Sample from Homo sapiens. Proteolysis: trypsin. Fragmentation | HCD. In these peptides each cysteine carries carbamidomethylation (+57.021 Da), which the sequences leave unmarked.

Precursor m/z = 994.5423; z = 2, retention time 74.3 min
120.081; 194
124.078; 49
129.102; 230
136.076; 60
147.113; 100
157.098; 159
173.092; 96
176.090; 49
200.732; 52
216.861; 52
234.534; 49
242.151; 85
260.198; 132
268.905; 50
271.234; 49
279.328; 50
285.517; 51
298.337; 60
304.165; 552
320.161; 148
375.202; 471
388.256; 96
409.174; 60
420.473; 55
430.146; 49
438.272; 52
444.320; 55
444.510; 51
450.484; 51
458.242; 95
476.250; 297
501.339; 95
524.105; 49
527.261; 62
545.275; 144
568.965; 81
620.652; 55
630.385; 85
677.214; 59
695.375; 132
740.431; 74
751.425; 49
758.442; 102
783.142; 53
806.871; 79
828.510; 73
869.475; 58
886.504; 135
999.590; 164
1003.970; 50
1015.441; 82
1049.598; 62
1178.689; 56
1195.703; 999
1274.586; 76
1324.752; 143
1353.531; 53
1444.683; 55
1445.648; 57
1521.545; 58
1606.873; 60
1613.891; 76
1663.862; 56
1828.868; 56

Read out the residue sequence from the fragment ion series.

The precursor sits at m/z 994.5423 with charge 2+, so the neutral mass is 1987.070 Da.

y-ion ladder, read starting at the C-terminus, from H2O plus a proton (19.018):
y1 147.113: +128.095 = K
y2 260.198: +113.085 = L/I
y3 388.256: +128.058 = Q
y4 501.339: +113.083 = L/I
y5 630.385: +129.046 = E
y6 758.442: +128.057 = Q
y7 886.504: +128.062 = Q
y8 999.590: +113.086 = L/I
y10 1195.703: +196.113 = perhaps P + V (order unknown)
y11 1324.752: +129.049 = E
y ion 1613.891: +289.139 = a stretch of undetermined residues
From the end of the y ladder to the whole peptide (MH+): 374.19 = a stretch of undetermined residues

b series, read from the N-terminus, beginning at a proton (1.007):
b ion 157.098: +156.091 = perhaps R, or G + V (order unknown)
b ion 304.165: +147.067 = F
b ion 375.202: +71.037 = A
b ion 476.250: +101.048 = T

Given the precursor mass, the b ion at 476.250 and the y ion at 1324.752 break bonds that are 188.08 apart: perhaps S + T (order unknown)

That gives [156.091]FAT[188.08]E[196.113]LQQELQLK; these steps do not settle the rest. L stands for leucine or isoleucine, which have the same mass.

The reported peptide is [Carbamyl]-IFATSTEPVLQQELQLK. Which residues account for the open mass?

- [Carbamyl]-I: calculated 156.090, observed 156.091
- ST: calculated 188.080, observed 188.08
- PV: calculated 196.121, observed 196.113
Whole peptide: calculated 1987.063 Da, measured 1987.070.

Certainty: secure
Labelled peaks: [(120.081, "imm F"), (129.102, "a1"), (147.113, "y1"), (157.098, "b1"), (173.092, "internal AT"), (242.151, "internal LQ"), (260.198, "y2"), (304.165, "b2"), (320.161, "internal FAT"), (375.202, "b3"), (388.256, "y3"), (438.272, "internal PVLQ"), (458.242, "b4-18"), (476.250, "b4"), (501.339, "y4"), (545.275, "b5-18"), (630.385, "y5"), (695.375, "internal PVLQQE"), (740.431, "y6-18"), (758.442, "y6"), (869.475, "y7-17"), (886.504, "y7"), (999.590, "y8"), (1178.689, "y10-17"), (1195.703, "y10"), (1324.752, "y11"), (1613.891, "y14")]